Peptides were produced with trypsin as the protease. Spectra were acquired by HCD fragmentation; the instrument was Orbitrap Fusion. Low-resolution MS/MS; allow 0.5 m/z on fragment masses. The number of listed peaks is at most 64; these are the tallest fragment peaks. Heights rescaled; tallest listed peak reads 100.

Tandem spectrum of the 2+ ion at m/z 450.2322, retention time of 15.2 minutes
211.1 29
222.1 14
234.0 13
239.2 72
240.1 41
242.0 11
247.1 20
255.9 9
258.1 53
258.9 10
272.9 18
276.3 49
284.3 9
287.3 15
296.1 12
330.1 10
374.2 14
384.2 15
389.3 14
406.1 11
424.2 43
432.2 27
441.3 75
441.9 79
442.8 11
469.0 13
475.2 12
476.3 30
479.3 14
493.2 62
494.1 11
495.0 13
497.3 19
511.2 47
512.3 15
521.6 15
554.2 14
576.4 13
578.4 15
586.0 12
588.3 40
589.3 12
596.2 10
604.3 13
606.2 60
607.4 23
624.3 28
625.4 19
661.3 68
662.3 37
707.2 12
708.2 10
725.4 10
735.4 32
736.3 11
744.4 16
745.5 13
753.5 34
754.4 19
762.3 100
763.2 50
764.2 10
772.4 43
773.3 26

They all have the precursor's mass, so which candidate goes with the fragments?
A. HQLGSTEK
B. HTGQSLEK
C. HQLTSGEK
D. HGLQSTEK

Option B. The matched b and y ions number 5 for A, 13 for B, 8 for C and 4 for D.

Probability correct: 99%
Fragment assignments: {"211.1": "a2", "239.2": "b2", "276.3": "y2", "296.1": "b3", "389.3": "y3", "406.1": "b4-H2O", "424.2": "b4", "441.3": "parent-H2O++", "476.3": "y4", "493.2": "b5-H2O", "494.1": "b5-H2O iso1", "511.2": "b5", "512.3": "b5 iso1", "604.3": "y5", "624.3": "b6", "661.3": "y6", "662.3": "y6 iso1", "744.4": "y7-H2O", "762.3": "y7", "763.2": "y7 iso1"}